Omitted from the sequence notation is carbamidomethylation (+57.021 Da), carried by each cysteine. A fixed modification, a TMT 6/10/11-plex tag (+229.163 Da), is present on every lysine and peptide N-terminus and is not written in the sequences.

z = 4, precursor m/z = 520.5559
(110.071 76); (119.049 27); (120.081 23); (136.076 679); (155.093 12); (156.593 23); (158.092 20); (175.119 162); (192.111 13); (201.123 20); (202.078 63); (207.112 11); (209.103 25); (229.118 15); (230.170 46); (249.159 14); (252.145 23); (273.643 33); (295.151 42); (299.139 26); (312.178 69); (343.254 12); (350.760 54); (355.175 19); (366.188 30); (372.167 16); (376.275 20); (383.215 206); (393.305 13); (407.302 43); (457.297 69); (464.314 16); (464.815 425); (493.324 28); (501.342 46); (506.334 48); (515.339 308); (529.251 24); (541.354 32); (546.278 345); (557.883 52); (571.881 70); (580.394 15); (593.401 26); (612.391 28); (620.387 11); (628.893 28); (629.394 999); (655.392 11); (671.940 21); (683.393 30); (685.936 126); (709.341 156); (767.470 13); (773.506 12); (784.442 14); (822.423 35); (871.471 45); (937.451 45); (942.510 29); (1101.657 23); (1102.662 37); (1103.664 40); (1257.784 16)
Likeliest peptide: LKIDTIDLYYAHR
P(correct): 0.99
Modified residues: only the fixed ones | Monoisotopic mass: 2078.1930 Da | Mass error: +0.7 ppm | Backbone bonds with an ion: 12 of 12 | Observed mass: 2078.194 Da | Residues the ladder does not order: none
Peak assignments:
H immonium 110.071
Y immonium 136.076
y2^2+ 156.593
y1-NH3 158.092
y1 175.119
y3^2+ 192.111
int. ID-CO 201.123
int. AH 209.103
int. ID 229.118
whole tag 230.170
y4^2+ 273.643
y2-NH3 295.151
y2 312.178
b1 343.254
b2^2+ 350.760
y5^2+ 355.175
y3-NH3 366.188
int. YAH 372.167
y3 383.215
b3^2+ 407.302
b4^2+ 464.815
b5-H2O^2+ 506.334
b5^2+ 515.339
y4-NH3 529.251
y4 546.278
b6^2+ 571.881
b7-H2O^2+ 620.387
b7^2+ 629.394
b8^2+ 685.936
y5 709.341
b9^2+ 767.470
y6 822.423
y7 937.451
b7 1257.784

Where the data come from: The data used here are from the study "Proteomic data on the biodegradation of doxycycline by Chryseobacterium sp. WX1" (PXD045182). Organism of origin: Chryseobacterium sp. P567. The sample: strain: WX1; material: cells; time: 24 h; medium: doxycycline degradation medium. Protease used: trypsin. Setup: Orbitrap Exploris 480, HCD.